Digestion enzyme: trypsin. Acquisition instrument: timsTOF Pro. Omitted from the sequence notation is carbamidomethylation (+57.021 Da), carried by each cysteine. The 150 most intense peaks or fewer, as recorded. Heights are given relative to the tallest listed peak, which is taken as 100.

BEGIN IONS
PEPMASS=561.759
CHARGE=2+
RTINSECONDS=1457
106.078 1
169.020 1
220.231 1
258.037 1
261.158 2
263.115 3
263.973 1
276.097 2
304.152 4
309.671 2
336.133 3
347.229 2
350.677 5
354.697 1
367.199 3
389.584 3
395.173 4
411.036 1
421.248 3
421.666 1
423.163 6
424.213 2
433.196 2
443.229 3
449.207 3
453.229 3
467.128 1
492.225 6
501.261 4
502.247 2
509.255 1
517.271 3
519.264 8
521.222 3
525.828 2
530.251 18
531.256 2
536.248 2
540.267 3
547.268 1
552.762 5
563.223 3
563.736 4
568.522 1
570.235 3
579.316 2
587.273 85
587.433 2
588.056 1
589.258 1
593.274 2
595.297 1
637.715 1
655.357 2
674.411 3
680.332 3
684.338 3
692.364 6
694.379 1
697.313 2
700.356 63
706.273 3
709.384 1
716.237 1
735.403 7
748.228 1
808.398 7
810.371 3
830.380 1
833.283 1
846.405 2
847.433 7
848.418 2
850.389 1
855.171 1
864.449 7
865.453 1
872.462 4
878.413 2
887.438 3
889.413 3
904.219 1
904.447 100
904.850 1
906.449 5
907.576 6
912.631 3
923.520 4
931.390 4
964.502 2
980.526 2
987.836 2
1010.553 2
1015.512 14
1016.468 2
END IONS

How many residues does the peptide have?
10 residues.

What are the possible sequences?
SMGFLGPEER
P(correct): 0.99

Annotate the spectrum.
433.196: y3
530.251: y4
587.273: y5
700.356: y6
350.677: y6++
847.433: y7
424.213: y7++
904.447: y8
276.097: b3
423.163: b4
536.248: b5
593.274: b6
570.235: y5-NH3
830.380: y7-NH3
887.438: y8-NH3
395.173: a4
552.762: precursor-H2O++
261.158: int. FL
336.133: int. MGF
531.256: y4 13C